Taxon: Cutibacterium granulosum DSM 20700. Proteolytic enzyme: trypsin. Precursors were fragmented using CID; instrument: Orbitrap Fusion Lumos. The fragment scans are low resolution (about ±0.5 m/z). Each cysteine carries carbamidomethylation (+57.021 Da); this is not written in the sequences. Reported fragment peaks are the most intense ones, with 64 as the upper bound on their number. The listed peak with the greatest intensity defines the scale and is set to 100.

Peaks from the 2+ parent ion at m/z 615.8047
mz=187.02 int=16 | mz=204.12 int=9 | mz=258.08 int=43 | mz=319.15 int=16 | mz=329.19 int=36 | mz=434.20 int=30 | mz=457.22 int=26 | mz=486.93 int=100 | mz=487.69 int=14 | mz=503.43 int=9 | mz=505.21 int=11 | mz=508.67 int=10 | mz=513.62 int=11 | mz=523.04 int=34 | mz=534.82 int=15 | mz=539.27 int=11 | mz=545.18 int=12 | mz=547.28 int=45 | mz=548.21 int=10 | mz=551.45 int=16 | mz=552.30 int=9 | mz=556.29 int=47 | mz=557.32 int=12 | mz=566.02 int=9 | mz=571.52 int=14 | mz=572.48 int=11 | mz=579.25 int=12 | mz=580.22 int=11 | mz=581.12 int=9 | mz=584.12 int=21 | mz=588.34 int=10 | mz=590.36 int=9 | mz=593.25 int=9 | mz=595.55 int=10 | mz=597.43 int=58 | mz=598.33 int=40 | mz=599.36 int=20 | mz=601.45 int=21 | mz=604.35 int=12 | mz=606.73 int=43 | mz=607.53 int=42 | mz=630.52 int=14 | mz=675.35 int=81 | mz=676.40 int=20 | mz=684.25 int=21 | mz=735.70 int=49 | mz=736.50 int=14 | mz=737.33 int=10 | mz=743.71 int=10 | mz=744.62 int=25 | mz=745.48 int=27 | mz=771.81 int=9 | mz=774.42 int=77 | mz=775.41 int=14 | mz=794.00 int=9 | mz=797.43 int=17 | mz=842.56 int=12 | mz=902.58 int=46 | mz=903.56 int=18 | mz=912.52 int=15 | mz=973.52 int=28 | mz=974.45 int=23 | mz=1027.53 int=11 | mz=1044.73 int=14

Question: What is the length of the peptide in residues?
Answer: Number of residues: 12.

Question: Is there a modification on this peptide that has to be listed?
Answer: None to report.

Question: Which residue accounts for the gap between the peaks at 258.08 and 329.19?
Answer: Observed difference: 71.11. Matching residue: alanine (A). Residue mass: 71.04.

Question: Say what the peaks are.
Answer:
ion	m/z
y2 +GK	204.12
y3 +D	319.15
y4 +D	434.20
y5 +L	547.28
y6 +Q	675.35
y7 +V	774.42
y8 +Q	902.58
y9 +A	973.52
y10++ +A	523.04
b2 +DA	187.02
b3 +A	258.08
b4 +A	329.19
b5 +Q	457.22
b6 +V	556.29
b7 +Q	684.25
b8 +L	797.43
b9 +D	912.52
b10 +D	1027.53
b6-NH3	539.27
precursor-H2O++	606.73
y5 13C	548.21
b6 13C	557.32
y6 13C	676.40
y7 13C	775.41
y8 13C	903.56

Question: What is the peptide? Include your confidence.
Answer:
1) DAAAQVQLDDGK, firm